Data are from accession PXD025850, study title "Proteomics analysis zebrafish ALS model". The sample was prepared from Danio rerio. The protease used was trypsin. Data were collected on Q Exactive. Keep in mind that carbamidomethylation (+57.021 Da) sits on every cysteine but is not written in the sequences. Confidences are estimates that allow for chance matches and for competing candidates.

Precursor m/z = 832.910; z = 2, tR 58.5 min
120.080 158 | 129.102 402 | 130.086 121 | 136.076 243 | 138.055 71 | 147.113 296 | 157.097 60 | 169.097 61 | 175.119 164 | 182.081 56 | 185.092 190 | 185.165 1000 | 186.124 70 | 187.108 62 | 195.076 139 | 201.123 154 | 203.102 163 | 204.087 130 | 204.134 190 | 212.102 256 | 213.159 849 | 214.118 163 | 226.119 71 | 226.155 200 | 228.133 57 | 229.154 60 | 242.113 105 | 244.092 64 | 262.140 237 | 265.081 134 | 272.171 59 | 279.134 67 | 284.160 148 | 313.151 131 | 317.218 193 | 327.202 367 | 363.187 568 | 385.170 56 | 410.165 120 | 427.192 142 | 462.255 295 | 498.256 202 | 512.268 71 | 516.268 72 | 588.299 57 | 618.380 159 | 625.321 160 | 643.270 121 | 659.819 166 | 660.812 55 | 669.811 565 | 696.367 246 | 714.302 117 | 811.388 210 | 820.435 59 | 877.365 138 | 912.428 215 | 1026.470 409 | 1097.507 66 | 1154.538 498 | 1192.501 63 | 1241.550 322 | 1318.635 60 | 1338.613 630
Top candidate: IVNPSGANTDAYVTDK
Assignment confidence: very strong
Modifications: none; Molecular formula: C71H113N19O27; Share of listed intensity explained: 69%; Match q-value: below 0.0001; Organism: Danio rerio
Annotated peaks: y1-H2O (129.10), y1-NH3 (130.09), imm Y (136.08), y1 (147.11), int PS-CO (157.10), int PS (185.09), a2 (185.17), int VN-CO (186.12), int VT (201.12), int NP (212.10), b2 (213.16), int VN (214.12), int PSG (242.11), y2 (262.14), int PSGA (313.15), b3 (327.20), y3 (363.19), int PSGAN (427.19), y4 (462.26), y5 (625.32), y13-H2O²⁺ (660.81), y13²⁺ (669.81), y7 (811.39), y8 (912.43), y9 (1026.47), y10 (1097.51), y11 (1154.54), y12 (1241.55), y13 (1338.61)